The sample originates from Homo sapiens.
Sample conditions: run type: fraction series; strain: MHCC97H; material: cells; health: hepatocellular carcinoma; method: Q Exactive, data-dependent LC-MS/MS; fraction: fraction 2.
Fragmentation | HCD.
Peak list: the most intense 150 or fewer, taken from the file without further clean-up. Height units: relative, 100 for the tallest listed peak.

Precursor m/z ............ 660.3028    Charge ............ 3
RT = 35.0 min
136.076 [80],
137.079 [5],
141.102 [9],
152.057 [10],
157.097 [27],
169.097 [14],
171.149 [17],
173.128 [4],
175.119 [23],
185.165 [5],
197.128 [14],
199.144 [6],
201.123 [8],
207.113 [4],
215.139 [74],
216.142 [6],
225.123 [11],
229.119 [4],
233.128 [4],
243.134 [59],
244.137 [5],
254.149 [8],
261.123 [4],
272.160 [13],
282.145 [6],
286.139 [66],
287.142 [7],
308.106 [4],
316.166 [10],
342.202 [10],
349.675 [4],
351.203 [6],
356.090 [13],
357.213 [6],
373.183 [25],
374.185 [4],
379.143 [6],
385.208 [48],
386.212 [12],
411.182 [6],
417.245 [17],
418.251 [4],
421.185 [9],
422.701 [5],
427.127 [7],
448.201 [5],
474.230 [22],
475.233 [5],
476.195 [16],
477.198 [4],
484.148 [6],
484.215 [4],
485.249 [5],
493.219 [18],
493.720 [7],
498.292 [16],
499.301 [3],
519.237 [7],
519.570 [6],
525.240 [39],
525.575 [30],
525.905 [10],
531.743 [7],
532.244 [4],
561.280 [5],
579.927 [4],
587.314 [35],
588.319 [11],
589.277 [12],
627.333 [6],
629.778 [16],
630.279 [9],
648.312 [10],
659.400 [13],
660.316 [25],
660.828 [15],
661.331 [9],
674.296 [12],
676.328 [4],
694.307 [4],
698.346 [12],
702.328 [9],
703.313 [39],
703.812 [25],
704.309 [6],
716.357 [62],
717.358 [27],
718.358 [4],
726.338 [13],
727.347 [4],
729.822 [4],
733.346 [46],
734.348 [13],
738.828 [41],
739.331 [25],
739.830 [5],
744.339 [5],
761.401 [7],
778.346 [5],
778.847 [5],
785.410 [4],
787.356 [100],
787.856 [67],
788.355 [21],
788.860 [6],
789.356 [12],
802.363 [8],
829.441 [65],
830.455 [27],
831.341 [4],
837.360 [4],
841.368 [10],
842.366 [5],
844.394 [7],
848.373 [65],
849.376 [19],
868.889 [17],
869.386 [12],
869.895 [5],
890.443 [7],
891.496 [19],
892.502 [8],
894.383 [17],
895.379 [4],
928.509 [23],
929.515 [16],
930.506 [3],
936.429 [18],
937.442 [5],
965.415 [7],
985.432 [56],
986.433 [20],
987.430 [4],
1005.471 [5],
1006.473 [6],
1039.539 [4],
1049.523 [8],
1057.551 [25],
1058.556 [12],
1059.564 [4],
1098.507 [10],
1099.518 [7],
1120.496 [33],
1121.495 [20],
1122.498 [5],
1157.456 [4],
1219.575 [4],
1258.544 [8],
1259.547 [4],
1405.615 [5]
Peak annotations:
787.36: y14^2
136.08: imm(Y)
215.14: a2
787.86: y14^2 iso1
848.37: y8
243.13: b2
985.43: y9
733.35: y7
738.83: y13^2
703.31: y12^2
525.24: y14^3
525.58: y14^3 iso1
739.33: y13^2 iso1
703.81: y12^2 iso1
175.12: y1
788.36: y14^2 iso2
986.43: y9 iso1
849.38: y8 iso1
493.22: y9^2
417.25: y3
868.89: y15^2
894.38: b16-17^2
476.20: internal-PAFC(cam)
629.78: y11^2
169.10: internal-PA
734.35: y7 iso1
726.34: internal-PAFC(cam)IH
869.39: y15^2 iso1
589.28: internal-PAFC(cam)I
225.12: b2-18
525.91: y14^3 iso2
316.17: internal-PAF
1098.51: y10
630.28: y11^2 iso1
141.10: internal-PA-28
201.12: internal-DL-28
1258.54: y11
1099.52: y10 iso1
493.72: y9^2 iso1
704.31: y12^2 iso2
788.86: y14^2 iso3
216.14: a2 iso1
411.18: internal-C(cam)IH
379.14: internal-AFC(cam)
244.14: b2 iso1
778.85: y14-17^2
137.08: imm(Y) iso1
778.35: y14-18^2
739.83: y13^2 iso2
869.90: y15^2 iso2
1405.62: y12
727.35: internal-PAFC(cam)IH iso1
1259.55: y11 iso1
308.11: internal-FC(cam)
418.25: y3 iso1
676.33: y6
729.82: y13-18^2
261.12: internal-YP
987.43: y9 iso2
229.12: internal-DL
477.20: internal-PAFC(cam) iso1
484.22: y9-18^2
831.34: y8-17
233.13: internal-YP-28
694.31: y12-18^2
Peptide matches:
1. ELYPAFC(cam)IHN(deam)GGSDLER [99%]
Chemical formula: C86H127N23O29S
Precursor error: -1.3 ppm
Explained intensity: 53%
Residues whose order the peaks leave open: E1-L2, G12-D14, L15-E16